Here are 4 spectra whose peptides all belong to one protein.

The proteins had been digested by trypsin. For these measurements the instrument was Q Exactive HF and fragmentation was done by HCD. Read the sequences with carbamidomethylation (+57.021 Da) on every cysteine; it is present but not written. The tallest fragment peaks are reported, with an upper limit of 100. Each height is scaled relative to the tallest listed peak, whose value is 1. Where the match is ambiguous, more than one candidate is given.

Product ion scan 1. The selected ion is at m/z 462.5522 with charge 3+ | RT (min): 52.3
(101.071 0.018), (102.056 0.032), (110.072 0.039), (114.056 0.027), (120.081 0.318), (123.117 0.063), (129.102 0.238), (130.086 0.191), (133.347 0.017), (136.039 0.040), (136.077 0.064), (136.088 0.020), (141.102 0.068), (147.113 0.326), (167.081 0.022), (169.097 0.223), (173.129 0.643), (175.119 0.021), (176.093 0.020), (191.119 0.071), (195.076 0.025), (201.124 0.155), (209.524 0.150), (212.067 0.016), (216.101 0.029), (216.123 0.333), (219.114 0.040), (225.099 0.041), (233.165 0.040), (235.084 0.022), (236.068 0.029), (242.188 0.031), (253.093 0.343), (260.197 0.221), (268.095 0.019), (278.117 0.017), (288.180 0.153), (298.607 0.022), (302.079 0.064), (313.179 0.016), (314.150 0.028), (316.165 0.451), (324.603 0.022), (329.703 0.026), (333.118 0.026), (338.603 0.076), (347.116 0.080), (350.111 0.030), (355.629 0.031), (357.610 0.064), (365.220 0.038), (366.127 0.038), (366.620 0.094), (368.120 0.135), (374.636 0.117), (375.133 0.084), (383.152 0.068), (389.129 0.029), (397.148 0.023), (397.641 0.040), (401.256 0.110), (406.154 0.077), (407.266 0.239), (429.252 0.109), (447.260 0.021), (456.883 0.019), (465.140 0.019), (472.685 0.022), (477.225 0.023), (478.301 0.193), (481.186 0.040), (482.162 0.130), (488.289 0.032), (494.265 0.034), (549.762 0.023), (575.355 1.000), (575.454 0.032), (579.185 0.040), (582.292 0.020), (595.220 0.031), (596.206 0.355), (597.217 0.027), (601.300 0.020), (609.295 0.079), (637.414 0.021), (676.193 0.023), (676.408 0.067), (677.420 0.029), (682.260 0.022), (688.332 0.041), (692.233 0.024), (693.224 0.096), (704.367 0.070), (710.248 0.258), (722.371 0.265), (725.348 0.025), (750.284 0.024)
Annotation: 147.113 y1 | 260.197 y2 | 407.266 y3 | 478.301 y4 | 575.355 y5 | 288.180 y5^2 | 676.408 y6 | 253.093 b2 | 368.120 b3 | 482.162 b4 | 596.206 b5 | 298.607 b5^2 | 710.248 b6 | 355.629 b6^2 | 406.154 b7^2 | 129.102 y1-H2O | 130.086 y1-NH3 | 242.188 y2-H2O | 329.703 y6-H2O^2 | 235.084 b2-H2O | 350.111 b3-H2O | 465.140 b4-NH3 | 579.185 b5-NH3 | 692.233 b6-H2O | 693.224 b6-NH3 | 347.116 b6-NH3^2 | 397.148 b7-H2O^2 | 397.641 b7-NH3^2 | 481.186 b9-H2O^2 | 225.099 a2 | 456.883 p-NH3^3 | 141.102 int(PA-CO) | 169.097 int(PA) | 191.119 int(AF-CO) | 219.114 int(AF) | 316.165 int(PAF) | 429.252 int(PAFL) | 110.072 H immonium | 120.081 F immonium
Candidate: DHDNNNTPAFLK
Certainty: secure, 99%

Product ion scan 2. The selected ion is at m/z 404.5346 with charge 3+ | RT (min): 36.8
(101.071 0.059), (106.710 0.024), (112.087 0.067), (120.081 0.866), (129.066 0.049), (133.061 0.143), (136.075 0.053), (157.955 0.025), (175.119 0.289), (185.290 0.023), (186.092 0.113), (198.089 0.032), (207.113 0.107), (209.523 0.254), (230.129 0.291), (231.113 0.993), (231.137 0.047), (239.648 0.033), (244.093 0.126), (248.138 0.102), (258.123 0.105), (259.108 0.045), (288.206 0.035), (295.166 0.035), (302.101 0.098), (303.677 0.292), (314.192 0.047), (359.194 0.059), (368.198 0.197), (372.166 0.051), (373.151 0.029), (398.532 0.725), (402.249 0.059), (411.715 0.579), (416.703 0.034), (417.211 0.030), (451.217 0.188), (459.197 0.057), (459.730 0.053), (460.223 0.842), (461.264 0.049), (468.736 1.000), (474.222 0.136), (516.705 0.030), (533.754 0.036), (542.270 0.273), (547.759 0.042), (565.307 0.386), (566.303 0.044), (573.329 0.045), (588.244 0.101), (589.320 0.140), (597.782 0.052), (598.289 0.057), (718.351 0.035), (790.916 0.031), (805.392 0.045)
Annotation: 175.119 y1 | 239.648 y3^2 | 303.677 y4^2 | 368.198 y5^2 | 411.715 y6^2 | 468.736 y7^2 | 542.270 y8^2 | 314.192 y2-NH3 | 461.264 y3-NH3 | 231.137 y3-NH3^2 | 589.320 y4-NH3 | 295.166 y4-NH3^2 | 359.194 y5-H2O^2 | 805.392 y6-NH3 | 459.730 y7-H2O^2 | 460.223 y7-NH3^2 | 533.754 y8-NH3^2 | 258.123 b2-H2O | 259.108 b2-NH3 | 372.166 b3-H2O | 373.151 b3-NH3 | 459.197 b4-H2O | 588.244 b5-H2O | 101.071 a1 | 248.138 a2 | 398.532 p-H2O^3 | 112.087 R-NH3 immonium | 120.081 F immonium
Candidate: QFNSEQFRR
Certainty: secure, 99%

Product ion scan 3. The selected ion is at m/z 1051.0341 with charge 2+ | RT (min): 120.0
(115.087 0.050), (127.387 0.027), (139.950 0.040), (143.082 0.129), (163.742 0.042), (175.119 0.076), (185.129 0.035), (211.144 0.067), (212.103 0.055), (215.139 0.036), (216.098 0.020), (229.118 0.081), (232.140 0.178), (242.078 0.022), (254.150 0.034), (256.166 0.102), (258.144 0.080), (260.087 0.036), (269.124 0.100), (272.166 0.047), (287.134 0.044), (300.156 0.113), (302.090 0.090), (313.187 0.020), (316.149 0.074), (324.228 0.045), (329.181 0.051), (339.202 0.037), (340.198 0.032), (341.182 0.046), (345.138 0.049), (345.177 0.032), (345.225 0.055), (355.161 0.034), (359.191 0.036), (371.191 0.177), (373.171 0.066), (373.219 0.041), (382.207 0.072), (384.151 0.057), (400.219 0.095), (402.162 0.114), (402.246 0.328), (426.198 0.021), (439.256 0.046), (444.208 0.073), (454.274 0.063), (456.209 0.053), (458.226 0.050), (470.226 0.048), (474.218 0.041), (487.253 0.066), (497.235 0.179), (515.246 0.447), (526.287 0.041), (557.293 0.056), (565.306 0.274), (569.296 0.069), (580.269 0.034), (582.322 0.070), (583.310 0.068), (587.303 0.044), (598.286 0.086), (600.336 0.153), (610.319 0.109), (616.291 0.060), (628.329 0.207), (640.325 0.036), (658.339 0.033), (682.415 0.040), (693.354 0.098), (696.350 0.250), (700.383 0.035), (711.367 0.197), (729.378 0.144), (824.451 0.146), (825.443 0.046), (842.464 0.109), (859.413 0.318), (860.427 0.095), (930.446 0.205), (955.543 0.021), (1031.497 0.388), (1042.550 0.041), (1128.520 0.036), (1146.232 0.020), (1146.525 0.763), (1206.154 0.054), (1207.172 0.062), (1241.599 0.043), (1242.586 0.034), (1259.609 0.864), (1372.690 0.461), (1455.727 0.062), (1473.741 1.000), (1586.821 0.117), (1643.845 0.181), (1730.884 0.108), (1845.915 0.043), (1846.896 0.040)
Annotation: 175.119 y1 | 232.140 y2 | 345.225 y3 | 402.246 y4 | 565.306 y5 | 696.350 y6 | 859.413 y7 | 930.446 y8 | 1031.497 y9 | 1146.525 y10 | 1259.609 y11 | 1372.690 y12 | 1473.741 y13 | 1586.821 y14 | 1643.845 y15 | 1730.884 y16 | 1845.915 y17 | 143.082 b2 | 256.166 b3 | 371.191 b4 | 458.226 b5 | 515.246 b6 | 628.329 b7 | 729.378 b8 | 842.464 b9 | 955.543 b10 | 1128.520 y10-H2O | 1241.599 y11-H2O | 1242.586 y11-NH3 | 1455.727 y13-H2O | 497.235 b6-H2O | 610.319 b7-H2O | 711.367 b8-H2O | 824.451 b9-H2O | 115.087 a2 | 487.253 a6 | 600.336 a7 | 185.129 int(AL) | 215.139 int(IT) | 229.118 int(LD) | 242.078 int(DSG-H2O) | 258.144 int(SGI) | 260.087 int(DSG) | 300.156 int(ALD) | 316.149 int(LDS) | 359.191 int(SGIT) | 373.171 int(LDSG)
Candidate: AALDSGITLLDTAYMYGLGR
Certainty: secure, 99%

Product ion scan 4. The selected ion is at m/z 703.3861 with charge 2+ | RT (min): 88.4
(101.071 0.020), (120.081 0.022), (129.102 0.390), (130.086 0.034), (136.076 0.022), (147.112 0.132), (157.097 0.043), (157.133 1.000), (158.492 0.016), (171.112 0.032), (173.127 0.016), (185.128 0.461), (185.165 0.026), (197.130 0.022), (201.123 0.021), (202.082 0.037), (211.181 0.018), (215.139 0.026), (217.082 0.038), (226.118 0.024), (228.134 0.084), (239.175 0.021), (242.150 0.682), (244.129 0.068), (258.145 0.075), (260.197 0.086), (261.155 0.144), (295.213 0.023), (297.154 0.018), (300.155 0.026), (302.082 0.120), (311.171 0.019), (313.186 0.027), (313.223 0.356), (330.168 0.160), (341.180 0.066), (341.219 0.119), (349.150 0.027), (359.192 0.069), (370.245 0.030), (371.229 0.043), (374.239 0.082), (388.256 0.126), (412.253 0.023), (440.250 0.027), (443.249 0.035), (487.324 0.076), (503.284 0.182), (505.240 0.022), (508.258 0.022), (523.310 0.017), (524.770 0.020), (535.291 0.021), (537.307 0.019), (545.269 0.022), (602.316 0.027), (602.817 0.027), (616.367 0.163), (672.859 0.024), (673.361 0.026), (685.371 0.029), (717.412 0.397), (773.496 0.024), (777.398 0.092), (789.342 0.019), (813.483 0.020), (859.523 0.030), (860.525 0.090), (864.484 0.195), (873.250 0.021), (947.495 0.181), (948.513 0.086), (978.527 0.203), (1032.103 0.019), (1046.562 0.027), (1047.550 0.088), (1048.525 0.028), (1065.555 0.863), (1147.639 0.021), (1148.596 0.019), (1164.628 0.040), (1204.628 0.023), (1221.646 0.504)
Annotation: 147.112 y1 | 260.197 y2 | 388.256 y3 | 503.284 y4 | 616.367 y5 | 717.412 y6 | 864.484 y7 | 978.527 y8 | 1065.555 y9 | 1164.628 y10 | 1221.646 y11 | 185.128 b2 | 242.150 b3 | 341.219 b4 | 129.102 y1-H2O | 130.086 y1-NH3 | 370.245 y3-H2O | 371.229 y3-NH3 | 1047.550 y9-H2O | 1048.525 y9-NH3 | 524.770 y9-NH3^2 | 1204.628 y11-NH3 | 602.817 y11-NH3^2 | 157.133 a2 | 313.223 a4 | 157.097 int(GV) | 171.112 int(IG) | 197.130 int(TL-H2O) | 202.082 int(SN) | 215.139 int(TL) | 226.118 int(GVS-H2O) | 244.129 int(GVS) | 330.168 int(TLD) | 349.150 int(SNF) | 101.071 Q immonium | 120.081 F immonium
Candidate: AIGVSNFTLDQIK
Certainty: secure, 99%

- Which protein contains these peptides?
  Oxidoreductase (BSQ49_00865, A0A3Q8CJH6, Liquorilactobacillus hordei).

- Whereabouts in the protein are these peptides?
  AALDSGITLLDTAYMYGLGR (44-63), DHDNNNTPAFLK (93-104), AIGVSNFTLDQIK (151-163), QFNSEQFRR (225-233).

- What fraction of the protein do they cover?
  Coverage by residue: 54 of 305 (18%).